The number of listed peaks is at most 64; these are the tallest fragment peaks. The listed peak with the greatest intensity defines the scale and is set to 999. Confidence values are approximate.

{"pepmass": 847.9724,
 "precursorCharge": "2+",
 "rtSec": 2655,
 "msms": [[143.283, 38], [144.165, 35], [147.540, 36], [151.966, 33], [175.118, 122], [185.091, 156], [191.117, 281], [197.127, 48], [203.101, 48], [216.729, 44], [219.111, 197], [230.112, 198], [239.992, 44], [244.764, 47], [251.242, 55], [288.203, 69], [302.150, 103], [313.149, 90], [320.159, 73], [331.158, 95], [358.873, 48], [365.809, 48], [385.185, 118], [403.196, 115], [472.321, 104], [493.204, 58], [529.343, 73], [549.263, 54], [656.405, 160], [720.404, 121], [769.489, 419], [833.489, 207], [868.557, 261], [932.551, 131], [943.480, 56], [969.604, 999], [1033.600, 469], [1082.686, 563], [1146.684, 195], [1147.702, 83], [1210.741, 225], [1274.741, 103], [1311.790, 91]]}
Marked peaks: y1 = 175.118; a2 = 191.117; b2 = 219.111; y2 = 288.203; b3-18 = 302.150; internal TTQ-18 = 313.149; b3 = 320.159; internal TTQ = 331.158; b4-18 = 403.196; y4 = 472.321; b5 = 549.263; y6-64 = 656.405; y6 = 720.404; y7-64 = 769.489; y7 = 833.489; y8-64 = 868.557; y8 = 932.551; y9-64 = 969.604; y9 = 1033.600; y10-64 = 1082.686; y10 = 1146.684; y11-64 = 1210.741; y11 = 1274.741; y12-64 = 1311.790
Assignment: AFTTQITVLTM(ox)IALR (0.99)
Modifications: oxidation on M11
Chemical formula: C76H131N19O22S
Mass error: -7.9 ppm
Explained intensity: 81%
Bonds covered: 11 of 14
Species: Flavobacterium johnsoniae
Order not shown by the fragments: A1-F2, T10-M11, I12-A13

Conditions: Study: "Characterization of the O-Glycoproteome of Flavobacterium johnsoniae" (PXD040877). Species of origin: Flavobacterium johnsoniae UW101. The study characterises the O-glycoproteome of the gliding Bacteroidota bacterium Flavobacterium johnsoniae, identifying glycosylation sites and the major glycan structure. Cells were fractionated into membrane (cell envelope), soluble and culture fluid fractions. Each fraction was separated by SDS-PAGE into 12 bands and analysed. Conditions of this sample: strain: UW101; material: soluble fraction; extract: SDS-PAGE gel bands, trypsin digest. Digestion enzyme: trypsin. Source instrument: Orbitrap Fusion Lumos.